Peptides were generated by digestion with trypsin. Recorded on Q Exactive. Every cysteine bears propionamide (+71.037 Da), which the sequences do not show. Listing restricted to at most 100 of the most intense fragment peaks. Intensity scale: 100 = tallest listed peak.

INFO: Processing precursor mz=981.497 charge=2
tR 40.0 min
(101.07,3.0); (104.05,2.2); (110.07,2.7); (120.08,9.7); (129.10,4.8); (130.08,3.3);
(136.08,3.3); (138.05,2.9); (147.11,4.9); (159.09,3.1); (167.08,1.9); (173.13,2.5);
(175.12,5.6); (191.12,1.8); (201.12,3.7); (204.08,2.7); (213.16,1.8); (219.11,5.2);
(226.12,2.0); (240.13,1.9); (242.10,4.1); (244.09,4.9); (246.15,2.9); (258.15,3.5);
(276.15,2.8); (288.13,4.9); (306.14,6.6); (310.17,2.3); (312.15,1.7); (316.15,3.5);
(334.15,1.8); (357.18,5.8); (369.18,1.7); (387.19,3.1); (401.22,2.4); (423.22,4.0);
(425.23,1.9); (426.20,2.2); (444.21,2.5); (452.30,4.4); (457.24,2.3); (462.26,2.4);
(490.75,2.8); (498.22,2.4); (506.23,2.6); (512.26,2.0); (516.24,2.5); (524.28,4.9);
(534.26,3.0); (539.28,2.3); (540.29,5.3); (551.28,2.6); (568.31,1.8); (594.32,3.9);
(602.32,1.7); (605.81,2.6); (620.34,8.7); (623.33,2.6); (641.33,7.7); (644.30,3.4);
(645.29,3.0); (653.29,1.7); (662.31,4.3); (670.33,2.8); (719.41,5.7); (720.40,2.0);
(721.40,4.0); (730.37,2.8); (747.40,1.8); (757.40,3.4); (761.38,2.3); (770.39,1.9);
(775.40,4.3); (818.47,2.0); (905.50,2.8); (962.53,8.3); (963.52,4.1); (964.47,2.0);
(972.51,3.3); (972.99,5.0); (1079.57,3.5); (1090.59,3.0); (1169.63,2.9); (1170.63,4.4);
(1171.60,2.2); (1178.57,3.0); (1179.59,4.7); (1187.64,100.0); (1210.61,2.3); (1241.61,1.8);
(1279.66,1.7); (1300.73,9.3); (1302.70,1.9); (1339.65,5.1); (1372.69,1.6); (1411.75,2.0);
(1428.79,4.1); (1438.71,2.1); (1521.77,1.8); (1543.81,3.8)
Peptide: RPVVPGDQMVMEVTFEK [high]
Elemental formula: C86H140N22O26S2
Explained intensity: 23%
Backbone bonds with an ion: 11 of 16
Observed mass: 1960.979 Da
Residues whose order the peaks leave open: R1-V4, P5-D7
Peak assignments: {"101.07": "imm(Q)", "104.05": "imm(M)", "120.08": "imm(F)", "129.10": "y1-H2O", "130.08": "y1-NH3", "147.11": "y1", "258.15": "y2-H2O", "276.15": "y2", "369.18": "VPGD internal", "423.22": "y3", "425.23": "b8++", "452.30": "b4", "490.75": "b9++", "524.28": "y4", "540.29": "b10++", "605.81": "b11++", "623.33": "y5", "670.33": "b12++", "721.40": "b7", "761.38": "b14-H2O++", "770.39": "b14++", "964.47": "y8-H2O", "972.99": "parent-NH3++", "1079.57": "b10", "1210.61": "b11", "1339.65": "b12", "1438.71": "b13", "1521.77": "b14-H2O"}
Probably co-isolated: FASLDQLPQGSVVGTSSLR, charge 2, m/z 981.52; its peaks: y1 175.12, b2 219.11, b3 306.14, b5 534.26, y6 620.34, b6 662.31, y7 719.41, b7 775.40, y8 818.47, y10 962.53, y11 1090.59, y12 1187.64, y13 1300.73, y14 1428.79, y15 1543.81